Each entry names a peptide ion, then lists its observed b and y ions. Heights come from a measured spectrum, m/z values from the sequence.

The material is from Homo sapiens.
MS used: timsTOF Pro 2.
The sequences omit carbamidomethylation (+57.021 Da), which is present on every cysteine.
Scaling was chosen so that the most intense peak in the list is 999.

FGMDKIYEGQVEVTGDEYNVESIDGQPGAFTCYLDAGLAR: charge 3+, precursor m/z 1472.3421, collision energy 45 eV
451.165, 949 [b4]
602.326, 433 [y6]
756.369, 999 [y14++]
1202.536, 366 [b21++]
1302.594, 400 [b23++]
1323.611, 166 [y24++]
1360.108, 350 [b24++]
1397.641, 400 [b12]
1452.648, 450 [b26++]
1511.731, 183 [y14]
1565.203, 782 [b29++]
1574.214, 400 [y29++]

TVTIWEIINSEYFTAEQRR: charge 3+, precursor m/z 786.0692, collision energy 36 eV
302.171, 505 [b3]
415.255, 294 [b4]
700.831, 599 [y11++]
757.373, 247 [y12++]
813.915, 999 [y13++]
878.437, 247 [y14++]
971.476, 294 [y15++]
1028.018, 364 [y16++]
1078.542, 494 [y17++]

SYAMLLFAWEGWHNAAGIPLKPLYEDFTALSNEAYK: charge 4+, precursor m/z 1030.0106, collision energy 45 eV
322.140, 999 [b3]
453.180, 728 [b4]
566.264, 956 [b5]
624.299, 314 [y5]
679.348, 342 [b6]
711.331, 542 [y6]
824.415, 471 [y7]
895.452, 385 [y8]
897.454, 371 [b8]
996.500, 157 [y9]
1050.038, 699 [y18++]
1135.091, 414 [y20++]
1143.568, 171 [y10]
1170.610, 471 [y21++]
1258.595, 642 [y11]
1263.150, 185 [y23++]
1387.638, 143 [y12]
1487.734, 143 [b26++]

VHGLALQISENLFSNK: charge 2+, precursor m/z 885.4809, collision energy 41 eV
237.135, 437 [b2]
294.156, 812 [b3]
348.188, 749 [y3]
407.240, 390 [b4]
478.277, 999 [b5]
495.256, 375 [y4]
591.361, 453 [b6]
608.340, 359 [y5]
719.420, 780 [b7]
722.383, 328 [y6]
832.504, 515 [b8]
919.536, 312 [b9]
938.458, 359 [y8]
1048.579, 749 [b10]
1051.542, 156 [y9]
1162.621, 359 [b11]
1179.600, 359 [y10]
1292.684, 187 [y11]
1363.722, 328 [y12]
1422.774, 172 [b13]
1533.827, 156 [y14]

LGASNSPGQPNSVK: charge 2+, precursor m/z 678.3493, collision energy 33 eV
242.150, 325 [b3]
333.213, 179 [y3]
443.225, 89 [b5]
447.256, 479 [y4]
530.257, 325 [b6]
544.309, 999 [y5]
729.389, 219 [y7]
826.442, 560 [y8]
913.474, 81 [y9]
1027.517, 162 [y10]
1114.549, 187 [y11]
1185.586, 203 [y12]
1242.607, 479 [y13]

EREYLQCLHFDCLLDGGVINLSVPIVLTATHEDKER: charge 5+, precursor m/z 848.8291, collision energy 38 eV
432.257, 679 [y3]
543.762, 528 [y9++]
600.304, 452 [y10++]
649.839, 735 [y11++]
676.326, 999 [y5]
754.907, 603 [y13++]
819.400, 452 [b6]
847.957, 773 [y15++]
882.895, 245 [b13++]
904.499, 452 [y16++]
939.437, 245 [b14++]
961.521, 716 [y17++]
985.470, 716 [y8]
996.951, 490 [b15++]
1018.063, 773 [y18++]
1053.972, 396 [b17++]
1086.517, 415 [y9]
1103.506, 189 [b18++]
1124.618, 207 [y21++]
1217.070, 848 [b20++]
1229.573, 679 [b9]
1298.670, 396 [y11]
1317.128, 377 [b22++]
1508.807, 490 [y13]

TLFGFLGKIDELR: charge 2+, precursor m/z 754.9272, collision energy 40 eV
215.139, 133 [b2]
288.203, 666 [y2]
362.207, 333 [b3]
417.246, 733 [y3]
419.229, 306 [b4]
532.273, 559 [y4]
566.297, 999 [b5]
645.357, 679 [y5]
679.381, 639 [b6]
736.403, 266 [b7]
773.452, 533 [y6]
830.473, 999 [y7]
943.557, 959 [y8]
1090.625, 506 [y9]
1092.609, 706 [b10]
1147.647, 679 [y10]
1294.715, 586 [y11]
1334.735, 493 [b12]